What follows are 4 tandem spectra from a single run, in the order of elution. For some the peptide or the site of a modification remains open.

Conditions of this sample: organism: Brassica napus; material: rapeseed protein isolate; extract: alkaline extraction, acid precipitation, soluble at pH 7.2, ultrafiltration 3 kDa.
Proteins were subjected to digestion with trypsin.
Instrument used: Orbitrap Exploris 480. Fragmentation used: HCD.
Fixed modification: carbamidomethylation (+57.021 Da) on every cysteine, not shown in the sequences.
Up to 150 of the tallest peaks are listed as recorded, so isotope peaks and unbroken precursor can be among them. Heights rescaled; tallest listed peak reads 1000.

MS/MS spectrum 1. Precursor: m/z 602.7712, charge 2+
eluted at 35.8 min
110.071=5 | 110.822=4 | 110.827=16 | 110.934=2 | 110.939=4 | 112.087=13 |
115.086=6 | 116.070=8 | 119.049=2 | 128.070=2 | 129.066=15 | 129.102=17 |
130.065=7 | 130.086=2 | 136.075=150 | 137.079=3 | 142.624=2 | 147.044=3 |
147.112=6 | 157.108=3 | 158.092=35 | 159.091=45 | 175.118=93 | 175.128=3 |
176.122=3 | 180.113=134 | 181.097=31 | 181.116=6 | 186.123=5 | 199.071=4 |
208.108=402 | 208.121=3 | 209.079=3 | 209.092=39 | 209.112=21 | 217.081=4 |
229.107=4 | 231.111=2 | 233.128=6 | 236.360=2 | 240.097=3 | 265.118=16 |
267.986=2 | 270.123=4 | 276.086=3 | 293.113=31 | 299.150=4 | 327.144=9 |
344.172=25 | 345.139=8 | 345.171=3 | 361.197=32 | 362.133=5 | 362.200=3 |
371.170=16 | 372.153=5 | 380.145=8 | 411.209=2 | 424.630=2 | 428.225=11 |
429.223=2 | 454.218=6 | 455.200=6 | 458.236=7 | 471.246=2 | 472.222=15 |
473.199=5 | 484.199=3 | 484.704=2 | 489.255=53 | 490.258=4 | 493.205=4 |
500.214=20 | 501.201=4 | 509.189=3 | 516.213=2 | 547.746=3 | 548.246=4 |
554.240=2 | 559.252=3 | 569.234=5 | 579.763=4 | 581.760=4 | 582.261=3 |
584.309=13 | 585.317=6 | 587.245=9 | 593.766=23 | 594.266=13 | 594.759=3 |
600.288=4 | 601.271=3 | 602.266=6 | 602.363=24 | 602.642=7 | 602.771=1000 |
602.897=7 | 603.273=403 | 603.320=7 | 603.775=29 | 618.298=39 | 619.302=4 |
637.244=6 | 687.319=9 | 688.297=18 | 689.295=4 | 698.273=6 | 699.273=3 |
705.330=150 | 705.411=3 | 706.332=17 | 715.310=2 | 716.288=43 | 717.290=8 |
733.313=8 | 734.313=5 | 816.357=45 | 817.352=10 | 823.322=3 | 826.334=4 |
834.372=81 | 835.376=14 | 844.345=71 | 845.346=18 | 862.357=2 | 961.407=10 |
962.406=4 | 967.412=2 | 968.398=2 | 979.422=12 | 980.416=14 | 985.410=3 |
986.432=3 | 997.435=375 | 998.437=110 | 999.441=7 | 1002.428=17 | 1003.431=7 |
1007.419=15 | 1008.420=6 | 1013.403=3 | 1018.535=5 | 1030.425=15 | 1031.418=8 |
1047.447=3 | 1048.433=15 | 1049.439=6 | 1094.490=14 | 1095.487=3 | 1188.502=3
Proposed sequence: no reliable match

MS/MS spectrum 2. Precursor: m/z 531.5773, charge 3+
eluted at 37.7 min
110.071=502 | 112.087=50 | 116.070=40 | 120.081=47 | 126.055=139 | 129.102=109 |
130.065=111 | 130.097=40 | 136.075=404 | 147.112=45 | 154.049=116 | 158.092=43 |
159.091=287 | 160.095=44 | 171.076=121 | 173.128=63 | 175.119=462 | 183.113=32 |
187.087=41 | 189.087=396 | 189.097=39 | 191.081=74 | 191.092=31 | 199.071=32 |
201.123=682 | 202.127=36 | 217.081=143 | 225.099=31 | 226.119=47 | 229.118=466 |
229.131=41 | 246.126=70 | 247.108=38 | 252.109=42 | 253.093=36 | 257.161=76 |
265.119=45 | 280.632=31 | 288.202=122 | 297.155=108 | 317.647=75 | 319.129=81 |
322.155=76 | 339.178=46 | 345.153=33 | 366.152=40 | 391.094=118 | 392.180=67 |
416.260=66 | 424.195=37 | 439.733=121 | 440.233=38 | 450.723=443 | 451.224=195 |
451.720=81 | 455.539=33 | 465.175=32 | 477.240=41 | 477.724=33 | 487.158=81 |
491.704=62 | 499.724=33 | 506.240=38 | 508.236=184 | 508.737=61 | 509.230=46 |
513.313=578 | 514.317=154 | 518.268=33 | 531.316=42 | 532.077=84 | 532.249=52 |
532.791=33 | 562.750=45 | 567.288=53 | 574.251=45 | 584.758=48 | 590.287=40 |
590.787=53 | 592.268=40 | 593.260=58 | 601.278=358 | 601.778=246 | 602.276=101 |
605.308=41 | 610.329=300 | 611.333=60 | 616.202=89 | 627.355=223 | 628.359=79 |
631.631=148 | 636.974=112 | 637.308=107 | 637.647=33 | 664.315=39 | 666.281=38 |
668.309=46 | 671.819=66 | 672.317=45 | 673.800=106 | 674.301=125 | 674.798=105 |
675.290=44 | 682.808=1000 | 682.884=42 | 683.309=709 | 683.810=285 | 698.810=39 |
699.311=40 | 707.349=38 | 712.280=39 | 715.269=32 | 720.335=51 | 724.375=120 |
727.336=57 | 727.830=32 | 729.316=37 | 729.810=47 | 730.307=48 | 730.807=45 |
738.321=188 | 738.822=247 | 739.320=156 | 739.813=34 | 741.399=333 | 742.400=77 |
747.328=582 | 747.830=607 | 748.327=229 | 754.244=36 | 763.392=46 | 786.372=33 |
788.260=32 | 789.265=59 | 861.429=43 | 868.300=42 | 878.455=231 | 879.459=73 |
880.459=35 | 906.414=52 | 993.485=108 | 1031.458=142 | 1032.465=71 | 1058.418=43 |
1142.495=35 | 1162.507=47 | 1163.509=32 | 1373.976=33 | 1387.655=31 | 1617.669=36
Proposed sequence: VEYWDHNNPQIR + a sodium ion in place of a proton (+21.982 Da) (site open)
Estimated confidence: good, 90%
Competing matches: none close
Fragment annotation: [(110.071, "immonium H"), (112.087, "immonium R-NH3"), (136.075, "immonium Y"), (158.092, "y1-NH3"), (159.091, "immonium W"), (160.095, "immonium W+i"), (175.119, "y1"), (201.123, "a2"), (202.127, "a2+i"), (226.119, "int(PQ)"), (229.118, "b2"), (252.109, "int(HN)"), (257.161, "y4^2"), (288.202, "y2"), (366.152, "int(HNN)"), (392.180, "b3"), (416.260, "y3"), (439.733, "y7^2"), (440.233, "y7^2+i"), (455.539, "y10^3"), (487.158, "int(YWD[Cation:Na])"), (499.724, "y8-NH3^2"), (508.236, "y8^2"), (508.737, "y8^2+i"), (513.313, "y4"), (514.317, "y4+i"), (592.268, "y9-H2O^2"), (601.278, "y9^2"), (601.778, "y9^2+i"), (602.276, "y9^2+2i"), (610.329, "y5-NH3"), (611.333, "y5-NH3+i"), (616.202, "int(EYWD[Cation:Na])"), (627.355, "y5"), (628.359, "y5+i"), (673.800, "y10-H2O^2"), (674.301, "y10-H2O^2+i"), (674.798, "y10-H2O^2+2i"), (682.808, "y10^2"), (683.309, "y10^2+i"), (683.810, "y10^2+2i"), (715.269, "b5"), (724.375, "y6-NH3"), (738.321, "y11-H2O^2"), (738.822, "y11-NH3^2"), (739.320, "y11-NH3^2+i"), (741.399, "y6"), (742.400, "y6+i"), (747.328, "y11^2"), (747.830, "y11^2+i"), (748.327, "y11^2+2i"), (861.429, "y7-NH3"), (878.455, "y7"), (879.459, "y7+i"), (880.459, "y7+2i")]

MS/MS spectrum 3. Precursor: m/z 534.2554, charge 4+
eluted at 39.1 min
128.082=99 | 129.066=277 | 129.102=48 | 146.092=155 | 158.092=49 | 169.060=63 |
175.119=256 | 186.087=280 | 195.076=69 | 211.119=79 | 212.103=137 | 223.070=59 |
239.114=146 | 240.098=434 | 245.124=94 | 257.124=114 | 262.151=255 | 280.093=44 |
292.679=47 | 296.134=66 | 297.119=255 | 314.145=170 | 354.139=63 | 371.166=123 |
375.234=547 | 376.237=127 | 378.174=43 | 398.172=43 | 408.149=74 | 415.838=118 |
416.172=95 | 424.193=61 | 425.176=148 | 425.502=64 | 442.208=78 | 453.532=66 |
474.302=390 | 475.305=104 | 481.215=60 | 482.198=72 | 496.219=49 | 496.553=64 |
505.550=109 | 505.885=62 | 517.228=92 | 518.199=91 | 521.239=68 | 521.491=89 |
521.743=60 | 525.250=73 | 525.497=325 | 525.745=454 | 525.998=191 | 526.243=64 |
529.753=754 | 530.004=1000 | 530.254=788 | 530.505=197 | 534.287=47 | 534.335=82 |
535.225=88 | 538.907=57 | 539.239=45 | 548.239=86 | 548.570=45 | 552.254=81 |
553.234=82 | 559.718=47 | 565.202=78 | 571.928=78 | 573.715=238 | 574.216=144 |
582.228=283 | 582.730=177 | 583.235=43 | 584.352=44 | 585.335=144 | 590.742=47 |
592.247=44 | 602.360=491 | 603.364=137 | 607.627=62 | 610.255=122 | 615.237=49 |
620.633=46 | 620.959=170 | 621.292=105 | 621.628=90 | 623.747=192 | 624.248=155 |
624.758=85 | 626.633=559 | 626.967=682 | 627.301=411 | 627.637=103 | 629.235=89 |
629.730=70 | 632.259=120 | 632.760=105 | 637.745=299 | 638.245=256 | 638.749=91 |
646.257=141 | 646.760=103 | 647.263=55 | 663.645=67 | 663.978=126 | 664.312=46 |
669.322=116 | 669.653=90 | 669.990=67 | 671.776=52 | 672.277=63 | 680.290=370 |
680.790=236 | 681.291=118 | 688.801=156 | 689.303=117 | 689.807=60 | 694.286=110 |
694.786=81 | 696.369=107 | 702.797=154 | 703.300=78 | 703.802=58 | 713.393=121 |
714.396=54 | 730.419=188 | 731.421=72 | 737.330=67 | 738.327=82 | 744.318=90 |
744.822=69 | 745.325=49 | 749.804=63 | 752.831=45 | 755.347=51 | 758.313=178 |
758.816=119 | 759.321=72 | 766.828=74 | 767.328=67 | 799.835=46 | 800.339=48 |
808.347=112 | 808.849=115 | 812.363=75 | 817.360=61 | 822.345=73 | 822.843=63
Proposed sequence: QQQGQQMQ[Deamidated]GQQMQQVISR as its M+2 isotope
Estimated confidence: speculative, 25%
Competing matches: QQQGQQMQGQ[Deamidated]QMQQVISR as its M+2 isotope [speculative, 20%]; QQQGQQMQGQQ[Deamidated]MQQVISR as its M+2 isotope [speculative, 20%]; QQQGQQ[Deamidated]MQGQQMQQVISR as its M+2 isotope [speculative, 15%]; other [speculative, 20%]
Fragment annotation, assuming the first: [(158.092, "y1-NH3"), (175.119, "y1"), (239.114, "b2-H2O"), (240.098, "b2-NH3"), (245.124, "y2-NH3"), (257.124, "b2"), (262.151, "y2"), (292.679, "y5-H2O^2"), (314.145, "int(QQG)"), (375.234, "y3"), (376.237, "y3+i"), (424.193, "b4-H2O"), (425.176, "b4-NH3"), (442.208, "b4"), (474.302, "y4"), (475.305, "y4+i"), (552.254, "b5-H2O"), (553.234, "b5-NH3"), (584.352, "y5-H2O"), (585.335, "y5-NH3"), (602.360, "y5"), (603.364, "y5+i"), (713.393, "y6-NH3"), (714.396, "y6-NH3+i"), (730.419, "y6"), (731.421, "y6+i")]

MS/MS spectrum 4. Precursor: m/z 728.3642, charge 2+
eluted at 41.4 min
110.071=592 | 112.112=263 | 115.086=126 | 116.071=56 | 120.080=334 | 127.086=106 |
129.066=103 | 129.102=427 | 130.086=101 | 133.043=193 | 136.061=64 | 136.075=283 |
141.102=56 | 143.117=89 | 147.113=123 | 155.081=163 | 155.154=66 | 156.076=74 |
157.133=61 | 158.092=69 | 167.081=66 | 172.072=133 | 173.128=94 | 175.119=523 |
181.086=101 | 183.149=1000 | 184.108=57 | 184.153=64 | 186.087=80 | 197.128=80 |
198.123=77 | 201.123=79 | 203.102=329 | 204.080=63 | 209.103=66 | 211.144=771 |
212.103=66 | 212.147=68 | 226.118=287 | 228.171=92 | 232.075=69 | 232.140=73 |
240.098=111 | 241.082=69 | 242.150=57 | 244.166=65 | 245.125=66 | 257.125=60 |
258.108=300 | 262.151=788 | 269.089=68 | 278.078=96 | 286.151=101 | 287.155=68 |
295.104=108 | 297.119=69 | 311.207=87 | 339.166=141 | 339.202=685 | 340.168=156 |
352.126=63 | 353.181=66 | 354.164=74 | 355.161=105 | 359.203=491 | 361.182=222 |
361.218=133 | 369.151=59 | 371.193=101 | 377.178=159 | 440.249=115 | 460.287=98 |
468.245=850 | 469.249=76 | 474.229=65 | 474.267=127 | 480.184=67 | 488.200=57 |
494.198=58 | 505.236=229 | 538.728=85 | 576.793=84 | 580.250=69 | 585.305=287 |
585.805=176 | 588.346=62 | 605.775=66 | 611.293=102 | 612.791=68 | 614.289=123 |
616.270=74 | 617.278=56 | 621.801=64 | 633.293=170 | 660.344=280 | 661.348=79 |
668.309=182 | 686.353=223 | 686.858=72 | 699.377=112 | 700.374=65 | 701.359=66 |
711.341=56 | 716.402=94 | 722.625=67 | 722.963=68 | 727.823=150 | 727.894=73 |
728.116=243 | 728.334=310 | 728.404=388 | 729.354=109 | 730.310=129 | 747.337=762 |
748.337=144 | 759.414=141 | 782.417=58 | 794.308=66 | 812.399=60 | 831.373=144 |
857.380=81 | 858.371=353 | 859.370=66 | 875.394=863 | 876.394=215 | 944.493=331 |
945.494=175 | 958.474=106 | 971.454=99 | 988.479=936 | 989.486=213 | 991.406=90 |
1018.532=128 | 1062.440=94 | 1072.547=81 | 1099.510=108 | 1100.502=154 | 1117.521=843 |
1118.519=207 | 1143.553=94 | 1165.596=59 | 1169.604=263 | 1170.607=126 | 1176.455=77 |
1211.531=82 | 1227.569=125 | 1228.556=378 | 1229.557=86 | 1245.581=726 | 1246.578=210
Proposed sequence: [Delta:H(2)C(2)]-LAQELQNQQDSR
Estimated confidence: good, 90%
Competing matches: none close
Modifications: an acetaldehyde adduct on the N-terminus
Monoisotopic mass: 1454.7114 Da
Precursor error: +1.7 ppm
Bond coverage: 10 of 11
Fragment annotation: [(112.112, "a1"), (158.092, "y1-NH3"), (175.119, "y1"), (183.149, "a2"), (184.153, "a2+i"), (211.144, "b2"), (212.147, "b2+i"), (240.098, "int(QE-H2O)"), (242.150, "int(LQ)"), (245.125, "y2-NH3"), (257.125, "int(QQ)"), (258.108, "int(QE)"), (262.151, "y2"), (311.207, "a3"), (339.202, "b3"), (353.181, "int(QEL-H2O)"), (371.193, "int(QEL)"), (377.178, "y3"), (440.249, "a4"), (468.245, "b4"), (469.249, "b4+i"), (505.236, "y4"), (614.289, "y10-H2O^2"), (616.270, "y5-NH3"), (617.278, "y5-NH3+i"), (633.293, "y5"), (730.310, "y6-NH3"), (747.337, "y6"), (748.337, "y6+i"), (857.380, "y7-H2O"), (858.371, "y7-NH3"), (859.370, "y7-NH3+i"), (875.394, "y7"), (876.394, "y7+i"), (971.454, "y8-NH3"), (988.479, "y8"), (989.486, "y8+i"), (1099.510, "y9-H2O"), (1100.502, "y9-NH3"), (1117.521, "y9"), (1118.519, "y9+i"), (1227.569, "y10-H2O"), (1228.556, "y10-NH3"), (1229.557, "y10-NH3+i"), (1245.581, "y10"), (1246.578, "y10+i")]